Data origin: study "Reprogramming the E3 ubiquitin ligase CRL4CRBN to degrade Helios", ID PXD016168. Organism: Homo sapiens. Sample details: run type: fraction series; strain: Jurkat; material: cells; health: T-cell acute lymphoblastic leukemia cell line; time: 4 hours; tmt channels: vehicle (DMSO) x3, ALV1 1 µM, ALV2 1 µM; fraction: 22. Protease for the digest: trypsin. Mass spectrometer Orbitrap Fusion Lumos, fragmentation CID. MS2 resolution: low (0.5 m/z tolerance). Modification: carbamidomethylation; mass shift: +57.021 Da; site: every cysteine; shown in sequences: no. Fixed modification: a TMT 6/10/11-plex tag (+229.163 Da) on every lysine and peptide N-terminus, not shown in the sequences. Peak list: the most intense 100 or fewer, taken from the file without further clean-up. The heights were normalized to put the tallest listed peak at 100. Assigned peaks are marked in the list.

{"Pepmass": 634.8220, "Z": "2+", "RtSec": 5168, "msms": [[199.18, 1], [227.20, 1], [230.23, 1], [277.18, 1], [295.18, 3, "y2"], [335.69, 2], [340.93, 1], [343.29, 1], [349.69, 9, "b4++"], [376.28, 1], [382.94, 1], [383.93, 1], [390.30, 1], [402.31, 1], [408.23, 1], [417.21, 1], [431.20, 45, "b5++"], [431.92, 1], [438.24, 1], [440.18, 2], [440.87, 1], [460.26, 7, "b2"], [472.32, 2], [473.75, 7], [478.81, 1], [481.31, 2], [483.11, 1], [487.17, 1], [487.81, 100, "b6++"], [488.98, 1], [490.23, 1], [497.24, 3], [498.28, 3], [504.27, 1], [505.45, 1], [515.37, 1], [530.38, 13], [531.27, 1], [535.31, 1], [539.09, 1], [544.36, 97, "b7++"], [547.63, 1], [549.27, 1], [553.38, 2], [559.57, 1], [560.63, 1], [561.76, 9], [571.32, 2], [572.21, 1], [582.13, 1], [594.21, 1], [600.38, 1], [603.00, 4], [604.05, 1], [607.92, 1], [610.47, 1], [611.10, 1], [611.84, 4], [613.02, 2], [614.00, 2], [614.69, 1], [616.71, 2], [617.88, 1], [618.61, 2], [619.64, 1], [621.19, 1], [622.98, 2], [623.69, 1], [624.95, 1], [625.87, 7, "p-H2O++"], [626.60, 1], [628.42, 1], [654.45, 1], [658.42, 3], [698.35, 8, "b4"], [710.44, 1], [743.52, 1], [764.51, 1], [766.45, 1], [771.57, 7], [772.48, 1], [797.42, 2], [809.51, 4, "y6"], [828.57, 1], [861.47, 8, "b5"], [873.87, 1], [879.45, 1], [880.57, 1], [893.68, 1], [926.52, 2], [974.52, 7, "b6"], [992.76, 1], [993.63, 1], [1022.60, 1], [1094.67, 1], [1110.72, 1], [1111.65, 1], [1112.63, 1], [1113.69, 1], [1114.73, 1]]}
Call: DDTHYLLY
Reliability: firm
Runners-up: none
Mods: only the fixed ones
Precursor error: +0.5 ppm
Cleavages seen: 5 of 7
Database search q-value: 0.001
Source protein: Exosome complex component 10 (EXOSC10, Q01780)
Location: 439-446
Taxon: Homo sapiens
Neutral mass: 1267.629 Da
Specificity: one end was not made by the enzyme
Residues whose order the peaks leave open: D1-D2, T3-H4